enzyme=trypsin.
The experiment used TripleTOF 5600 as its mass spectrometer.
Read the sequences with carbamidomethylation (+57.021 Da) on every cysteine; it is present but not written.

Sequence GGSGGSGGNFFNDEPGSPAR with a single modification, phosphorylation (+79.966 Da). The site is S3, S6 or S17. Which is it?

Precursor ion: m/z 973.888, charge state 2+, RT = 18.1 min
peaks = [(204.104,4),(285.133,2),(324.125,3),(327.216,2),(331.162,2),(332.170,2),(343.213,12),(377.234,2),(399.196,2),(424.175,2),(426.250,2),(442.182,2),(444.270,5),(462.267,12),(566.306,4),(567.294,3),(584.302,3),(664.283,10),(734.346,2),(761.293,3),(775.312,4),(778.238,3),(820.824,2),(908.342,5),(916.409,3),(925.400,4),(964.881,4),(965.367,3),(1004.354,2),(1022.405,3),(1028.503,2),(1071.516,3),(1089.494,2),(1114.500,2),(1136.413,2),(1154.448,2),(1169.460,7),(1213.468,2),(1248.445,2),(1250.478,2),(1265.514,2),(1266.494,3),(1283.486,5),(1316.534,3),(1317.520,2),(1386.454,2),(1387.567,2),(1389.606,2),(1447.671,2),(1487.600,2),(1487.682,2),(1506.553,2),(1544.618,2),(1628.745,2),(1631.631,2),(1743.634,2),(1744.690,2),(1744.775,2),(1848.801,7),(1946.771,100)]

The modification resides on S17; written in full, GGSGGSGGNFFNDEPGS(+79.97)PAR. Compatible with y6 at 664.283, y10 at 1169.460 and b14 at 1283.486: S17. Not compatible: S6. Take y6 at 664.283, y10 at 1169.460 and b14 at 1283.486: this evidence fits S17 and not S3.

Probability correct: 99%
Matched peaks:
343.213  y3
566.306  y6-H3PO4
664.283  y6
761.293  b10-NH3
775.312  y7-H2O
908.342  y8
964.881  precursor-H2O 2+
965.367  precursor-NH3 2+
1022.405  y9
1154.448  b13
1169.460  y10
1283.486  b14
1316.534  y11
1389.606  y13-H3PO4
1487.600  y13
1544.618  y14
1631.631  y15
1946.771  precursor